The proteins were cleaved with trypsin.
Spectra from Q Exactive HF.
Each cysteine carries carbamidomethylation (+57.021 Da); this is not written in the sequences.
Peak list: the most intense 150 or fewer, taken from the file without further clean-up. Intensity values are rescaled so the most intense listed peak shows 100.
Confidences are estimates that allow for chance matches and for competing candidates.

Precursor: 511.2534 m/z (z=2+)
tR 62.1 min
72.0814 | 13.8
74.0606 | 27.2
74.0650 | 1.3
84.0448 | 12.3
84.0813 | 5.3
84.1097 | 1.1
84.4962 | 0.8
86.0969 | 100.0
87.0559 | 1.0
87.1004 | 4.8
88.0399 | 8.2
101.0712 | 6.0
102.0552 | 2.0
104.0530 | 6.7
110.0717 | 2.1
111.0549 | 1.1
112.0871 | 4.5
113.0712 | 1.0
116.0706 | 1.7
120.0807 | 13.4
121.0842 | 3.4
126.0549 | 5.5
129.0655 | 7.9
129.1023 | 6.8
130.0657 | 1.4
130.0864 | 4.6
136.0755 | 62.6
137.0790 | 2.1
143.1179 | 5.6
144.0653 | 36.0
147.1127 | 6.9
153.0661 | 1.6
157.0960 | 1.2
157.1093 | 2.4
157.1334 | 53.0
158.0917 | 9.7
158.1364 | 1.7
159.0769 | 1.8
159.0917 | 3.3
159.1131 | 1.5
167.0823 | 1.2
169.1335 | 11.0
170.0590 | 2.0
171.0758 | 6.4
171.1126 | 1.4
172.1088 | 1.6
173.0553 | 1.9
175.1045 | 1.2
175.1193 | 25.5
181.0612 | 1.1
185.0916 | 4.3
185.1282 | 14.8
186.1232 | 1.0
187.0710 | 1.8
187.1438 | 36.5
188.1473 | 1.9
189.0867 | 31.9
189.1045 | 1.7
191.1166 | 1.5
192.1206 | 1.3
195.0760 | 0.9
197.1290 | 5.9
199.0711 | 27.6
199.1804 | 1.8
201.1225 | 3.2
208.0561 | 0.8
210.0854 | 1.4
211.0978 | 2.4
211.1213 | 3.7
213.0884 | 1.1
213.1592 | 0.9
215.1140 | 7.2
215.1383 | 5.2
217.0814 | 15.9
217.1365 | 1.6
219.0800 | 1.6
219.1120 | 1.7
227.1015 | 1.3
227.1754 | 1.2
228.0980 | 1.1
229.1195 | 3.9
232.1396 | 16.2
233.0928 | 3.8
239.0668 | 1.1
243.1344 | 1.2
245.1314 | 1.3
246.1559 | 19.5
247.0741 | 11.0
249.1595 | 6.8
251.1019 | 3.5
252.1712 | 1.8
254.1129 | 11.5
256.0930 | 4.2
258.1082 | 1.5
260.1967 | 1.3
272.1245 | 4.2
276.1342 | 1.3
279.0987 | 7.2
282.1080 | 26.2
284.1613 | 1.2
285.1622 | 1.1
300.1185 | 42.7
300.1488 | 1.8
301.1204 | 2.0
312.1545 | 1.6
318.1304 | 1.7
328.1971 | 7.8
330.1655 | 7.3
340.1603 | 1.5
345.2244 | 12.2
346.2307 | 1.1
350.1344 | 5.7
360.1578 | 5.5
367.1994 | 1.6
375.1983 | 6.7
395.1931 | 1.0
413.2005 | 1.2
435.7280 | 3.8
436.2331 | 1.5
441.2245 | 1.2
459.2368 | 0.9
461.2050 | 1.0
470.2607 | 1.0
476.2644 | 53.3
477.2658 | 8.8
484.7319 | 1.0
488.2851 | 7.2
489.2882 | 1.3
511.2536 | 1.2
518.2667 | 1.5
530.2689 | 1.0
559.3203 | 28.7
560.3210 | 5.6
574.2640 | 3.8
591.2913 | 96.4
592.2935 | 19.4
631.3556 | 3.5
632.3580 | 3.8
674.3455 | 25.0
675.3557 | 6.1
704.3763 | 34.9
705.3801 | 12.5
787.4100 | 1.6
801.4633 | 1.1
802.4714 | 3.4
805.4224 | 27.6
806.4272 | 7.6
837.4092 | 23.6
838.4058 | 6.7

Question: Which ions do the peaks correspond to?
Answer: 175.12 is y1 | 232.14 is y2 | 345.22 is y3 | 476.26 is y4 | 591.29 is y5 | 704.38 is y6 | 805.42 is y7 | 217.08 is b2 | 318.13 is b3 | 157.11 is y1-H2O | 158.09 is y1-NH3 | 215.11 is y2-NH3 | 328.20 is y3-NH3 | 459.24 is y4-NH3 | 574.26 is y5-NH3 | 787.41 is y7-H2O | 199.07 is b2-H2O | 300.12 is b3-H2O | 413.20 is b4-H2O | 88.04 is a1 | 189.09 is a2 | 511.25 is p^2+ | 143.12 is internal LG-CO | 171.11 is internal LG | 187.14 is internal TI-CO | 197.13 is internal TI-H2O | 201.12 is internal ID-CO | 215.14 is internal TI | 217.14 is internal ML-CO | 219.08 is internal DM-CO | 229.12 is internal ID | 245.13 is internal ML | 247.07 is internal DM | 312.15 is internal TID-H2O | 330.17 is internal TID | 360.16 is internal IDM | 461.21 is internal TIDM | 74.06 is immonium T | 86.10 is immonium L/I | 104.05 is immonium M | 112.09 is immonium R-NH3 | 87.10 is immonium L/I M+1 | 188.15 is internal TI-CO M+1 | 301.12 is b3-H2O M+1 | 346.23 is y3 M+1 | 477.27 is y4 M+1 | 592.29 is y5 M+1 | 705.38 is y6 M+1 | 806.43 is y7 M+1

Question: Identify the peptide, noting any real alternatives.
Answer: DTTIDMLGR (99%)

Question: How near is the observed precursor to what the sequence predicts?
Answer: With a calculated m/z of 511.2528, the error comes to +1.2 ppm.